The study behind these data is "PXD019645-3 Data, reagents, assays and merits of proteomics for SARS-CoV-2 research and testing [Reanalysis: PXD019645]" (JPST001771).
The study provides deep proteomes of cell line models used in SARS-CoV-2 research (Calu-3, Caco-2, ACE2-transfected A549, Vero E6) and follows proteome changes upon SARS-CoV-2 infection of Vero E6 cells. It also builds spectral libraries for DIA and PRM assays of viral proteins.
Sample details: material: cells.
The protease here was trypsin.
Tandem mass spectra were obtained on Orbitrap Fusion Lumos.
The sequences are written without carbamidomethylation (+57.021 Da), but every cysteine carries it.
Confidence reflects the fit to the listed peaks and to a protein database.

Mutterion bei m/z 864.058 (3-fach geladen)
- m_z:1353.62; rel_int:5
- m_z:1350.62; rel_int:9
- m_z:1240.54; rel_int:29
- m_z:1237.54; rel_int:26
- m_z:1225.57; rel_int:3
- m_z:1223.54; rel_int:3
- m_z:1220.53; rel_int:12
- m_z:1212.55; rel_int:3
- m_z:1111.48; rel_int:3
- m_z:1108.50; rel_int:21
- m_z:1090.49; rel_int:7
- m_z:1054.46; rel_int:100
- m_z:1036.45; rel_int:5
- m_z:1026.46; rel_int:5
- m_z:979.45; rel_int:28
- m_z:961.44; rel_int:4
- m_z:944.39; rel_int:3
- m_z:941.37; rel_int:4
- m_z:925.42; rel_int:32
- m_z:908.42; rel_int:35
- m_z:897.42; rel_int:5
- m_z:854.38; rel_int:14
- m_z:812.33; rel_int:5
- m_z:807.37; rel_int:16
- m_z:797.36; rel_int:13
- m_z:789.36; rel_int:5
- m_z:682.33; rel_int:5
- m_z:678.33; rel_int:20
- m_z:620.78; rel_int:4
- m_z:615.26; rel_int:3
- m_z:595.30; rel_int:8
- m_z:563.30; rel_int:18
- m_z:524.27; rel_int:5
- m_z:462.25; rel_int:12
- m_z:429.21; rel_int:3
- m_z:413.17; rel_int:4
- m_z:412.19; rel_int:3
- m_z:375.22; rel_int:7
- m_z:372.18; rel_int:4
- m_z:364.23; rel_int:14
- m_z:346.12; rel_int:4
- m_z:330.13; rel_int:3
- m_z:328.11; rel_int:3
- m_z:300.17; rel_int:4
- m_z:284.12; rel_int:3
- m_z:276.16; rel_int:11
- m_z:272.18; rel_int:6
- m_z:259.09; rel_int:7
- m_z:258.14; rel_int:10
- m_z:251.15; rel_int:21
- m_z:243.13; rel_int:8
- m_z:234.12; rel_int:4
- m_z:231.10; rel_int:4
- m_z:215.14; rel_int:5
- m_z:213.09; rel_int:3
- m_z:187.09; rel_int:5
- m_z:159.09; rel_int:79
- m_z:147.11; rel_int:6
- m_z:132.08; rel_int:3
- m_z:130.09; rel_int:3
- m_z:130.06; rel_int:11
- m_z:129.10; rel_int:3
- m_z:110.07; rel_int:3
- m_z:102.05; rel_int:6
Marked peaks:
  147.11 y(1) +K
  276.16 y(2) +E
  375.22 y(3) +V
  462.25 y(4) +S
  563.30 y(5) +T
  678.33 y(6) +D
  807.37 y(7) +E
  908.42 y(8) +T
  979.45 y(9) +A
  1108.50 y(10) +E
  1237.54 y(11) +E
  1350.62 y(12) +L
  251.15 b(2) +LH
  364.23 b(3) +I
  524.27 b(4) +C
  595.30 b(5) +A
  682.33 b(6) +S
  797.36 b(7) +D
  854.38 b(8) +G
  925.42 b(9) +A
  1054.46 b(10) +E
  1240.54 b(11) +W
  620.78 b(11)^2
  1353.62 b(12) +L
  129.10 y(1)-H2O
  130.09 y(1)-NH3
  258.14 y(2)-H2O
  789.36 y(7)-H2O
  961.44 y(9)-H2O
  1090.49 y(10)-H2O
  1036.45 b(10)-H2O
  1026.46 a(10)
  1212.55 a(11)
  213.09 int. TE-H2O
  215.14 int. LE-CO
  231.10 int. TE
  243.13 int. LE
  259.09 int. EE
  272.18 int. WL-CO
  300.17 int. WL
  328.11 int. TED-H2O
  330.13 int. EEA
  346.12 int. TED
  372.18 int. LEE
  429.21 int. EWL
  102.05 Imm-E
  110.07 Imm-H
  159.09 Imm-W
Candidate: LHICASDGAEWLEEATEDTSVEK, probability 99%
Calculated monoisotopic mass: 2589.1541 Da; Cleavages seen: 21 of 22; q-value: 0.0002; Observed mass: 2589.152 Da; Residues whose order the peaks leave open: L1-H2